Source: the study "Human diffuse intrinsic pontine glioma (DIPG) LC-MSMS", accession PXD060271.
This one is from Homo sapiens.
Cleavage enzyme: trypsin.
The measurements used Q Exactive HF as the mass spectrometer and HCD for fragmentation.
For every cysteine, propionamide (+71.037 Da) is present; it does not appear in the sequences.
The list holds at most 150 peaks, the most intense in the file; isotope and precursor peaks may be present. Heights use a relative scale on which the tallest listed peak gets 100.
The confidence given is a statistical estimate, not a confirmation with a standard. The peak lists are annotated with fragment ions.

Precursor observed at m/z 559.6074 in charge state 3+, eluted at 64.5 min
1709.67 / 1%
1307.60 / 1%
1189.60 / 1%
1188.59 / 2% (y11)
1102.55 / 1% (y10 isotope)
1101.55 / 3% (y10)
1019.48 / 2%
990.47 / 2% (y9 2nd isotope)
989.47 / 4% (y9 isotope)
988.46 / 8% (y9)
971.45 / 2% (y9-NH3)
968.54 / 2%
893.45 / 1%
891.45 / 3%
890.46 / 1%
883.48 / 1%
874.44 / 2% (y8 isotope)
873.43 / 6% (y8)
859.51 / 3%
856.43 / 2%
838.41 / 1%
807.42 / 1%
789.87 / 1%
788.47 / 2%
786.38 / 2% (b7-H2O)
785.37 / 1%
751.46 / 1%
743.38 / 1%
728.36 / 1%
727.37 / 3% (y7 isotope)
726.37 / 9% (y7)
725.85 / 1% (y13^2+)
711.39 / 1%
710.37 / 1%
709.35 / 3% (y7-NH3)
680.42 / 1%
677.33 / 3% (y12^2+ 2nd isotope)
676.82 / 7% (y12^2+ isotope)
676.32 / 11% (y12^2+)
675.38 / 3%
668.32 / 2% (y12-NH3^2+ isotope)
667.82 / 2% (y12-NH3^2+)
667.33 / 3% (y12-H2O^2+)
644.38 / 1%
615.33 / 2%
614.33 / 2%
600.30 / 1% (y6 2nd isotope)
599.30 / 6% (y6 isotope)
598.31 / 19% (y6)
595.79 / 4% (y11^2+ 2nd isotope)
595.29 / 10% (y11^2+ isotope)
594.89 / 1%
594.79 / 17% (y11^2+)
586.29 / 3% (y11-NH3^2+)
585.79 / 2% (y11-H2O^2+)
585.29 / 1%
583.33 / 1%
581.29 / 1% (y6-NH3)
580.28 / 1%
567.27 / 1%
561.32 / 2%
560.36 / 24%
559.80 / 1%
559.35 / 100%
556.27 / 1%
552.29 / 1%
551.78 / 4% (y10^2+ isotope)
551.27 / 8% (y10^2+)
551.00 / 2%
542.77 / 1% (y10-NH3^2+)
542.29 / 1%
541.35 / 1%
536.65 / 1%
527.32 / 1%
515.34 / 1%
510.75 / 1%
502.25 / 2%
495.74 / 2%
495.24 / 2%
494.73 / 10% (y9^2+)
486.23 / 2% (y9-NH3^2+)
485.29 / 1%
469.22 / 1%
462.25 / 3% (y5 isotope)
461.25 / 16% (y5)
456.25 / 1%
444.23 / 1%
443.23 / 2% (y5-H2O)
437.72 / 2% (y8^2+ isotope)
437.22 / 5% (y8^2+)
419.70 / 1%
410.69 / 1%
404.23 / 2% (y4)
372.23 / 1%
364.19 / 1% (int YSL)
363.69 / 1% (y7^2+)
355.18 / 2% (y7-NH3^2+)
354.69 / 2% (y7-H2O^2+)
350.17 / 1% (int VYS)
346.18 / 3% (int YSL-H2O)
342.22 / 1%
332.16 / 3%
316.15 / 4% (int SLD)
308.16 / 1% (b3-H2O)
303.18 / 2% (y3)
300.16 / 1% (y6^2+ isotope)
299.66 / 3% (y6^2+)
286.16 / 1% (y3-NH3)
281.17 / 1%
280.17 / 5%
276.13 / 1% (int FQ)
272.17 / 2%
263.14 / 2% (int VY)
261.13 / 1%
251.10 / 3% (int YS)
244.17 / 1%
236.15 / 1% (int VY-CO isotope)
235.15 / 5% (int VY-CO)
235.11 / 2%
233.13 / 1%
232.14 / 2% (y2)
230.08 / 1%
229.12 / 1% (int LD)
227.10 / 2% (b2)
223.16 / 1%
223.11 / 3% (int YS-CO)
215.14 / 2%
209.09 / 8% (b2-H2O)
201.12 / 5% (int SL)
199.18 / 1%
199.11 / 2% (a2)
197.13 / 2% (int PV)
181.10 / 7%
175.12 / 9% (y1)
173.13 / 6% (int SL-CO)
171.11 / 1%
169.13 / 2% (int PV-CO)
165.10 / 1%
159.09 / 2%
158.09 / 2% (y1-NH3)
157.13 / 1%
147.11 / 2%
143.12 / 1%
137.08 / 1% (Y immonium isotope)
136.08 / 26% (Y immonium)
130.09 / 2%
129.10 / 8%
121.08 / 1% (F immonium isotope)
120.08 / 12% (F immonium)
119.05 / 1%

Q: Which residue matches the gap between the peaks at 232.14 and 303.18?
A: The gap equals 71.04 and corresponds to alanine (A), which has a residue mass of 71.04.

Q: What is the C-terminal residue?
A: Residue: arginine (R).

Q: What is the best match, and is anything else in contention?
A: {"EPVYSLDFQHGTAGR": 0.99}

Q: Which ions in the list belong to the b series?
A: b2.

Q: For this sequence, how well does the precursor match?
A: m/z (calc) = 559.6058; error = +2.9 ppm.

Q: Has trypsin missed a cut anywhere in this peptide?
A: No missed cleavages.

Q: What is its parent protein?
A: Chromatin assembly factor 1 subunit B (CHAF1B, Q13112), residues 14 to 28.